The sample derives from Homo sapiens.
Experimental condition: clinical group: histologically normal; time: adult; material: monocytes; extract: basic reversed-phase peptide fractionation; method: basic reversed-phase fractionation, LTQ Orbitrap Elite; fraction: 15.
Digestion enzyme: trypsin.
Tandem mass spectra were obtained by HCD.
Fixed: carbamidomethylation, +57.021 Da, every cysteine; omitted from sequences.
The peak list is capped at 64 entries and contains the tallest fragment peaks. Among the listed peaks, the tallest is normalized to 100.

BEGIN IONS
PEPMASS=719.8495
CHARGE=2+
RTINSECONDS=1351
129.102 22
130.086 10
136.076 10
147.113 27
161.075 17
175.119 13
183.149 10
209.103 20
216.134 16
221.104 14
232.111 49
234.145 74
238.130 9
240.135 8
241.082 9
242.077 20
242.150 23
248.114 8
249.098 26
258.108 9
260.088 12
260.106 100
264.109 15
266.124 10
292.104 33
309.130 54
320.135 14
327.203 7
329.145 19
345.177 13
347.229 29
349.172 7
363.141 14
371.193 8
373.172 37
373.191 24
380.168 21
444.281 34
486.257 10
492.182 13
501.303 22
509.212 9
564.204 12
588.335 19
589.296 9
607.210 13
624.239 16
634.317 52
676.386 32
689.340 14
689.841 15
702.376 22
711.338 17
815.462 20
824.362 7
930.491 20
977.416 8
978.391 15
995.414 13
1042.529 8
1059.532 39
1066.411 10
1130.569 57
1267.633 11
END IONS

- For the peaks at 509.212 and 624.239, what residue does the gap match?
  The interval measures 115.027 and matches aspartate (D), residue mass 115.027.

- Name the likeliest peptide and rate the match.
  (carb)-QHAEDLNSGPLSK 0.99

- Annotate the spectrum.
  y1-H2O at 129.102, y1-NH3 at 130.086, y1 at 147.113, internal HA at 209.103, y2-H2O at 216.134, y2 at 234.145, b2-NH3 at 292.104, b2 at 309.130, y3 at 347.229, b3-NH3 at 363.141, b3 at 380.168, y4 at 444.281, b4-NH3 at 492.182, y5 at 501.303, b4 at 509.212, y6 at 588.335, b5-NH3 at 607.210, b5 at 624.239, y12(2+) at 634.317, y7 at 702.376, parent-NH3(2+) at 711.338, y8 at 815.462, y9 at 930.491, b9-H2O at 977.416, b9-NH3 at 978.391, b9 at 995.414, y10 at 1059.532, y11 at 1130.569, y12 at 1267.633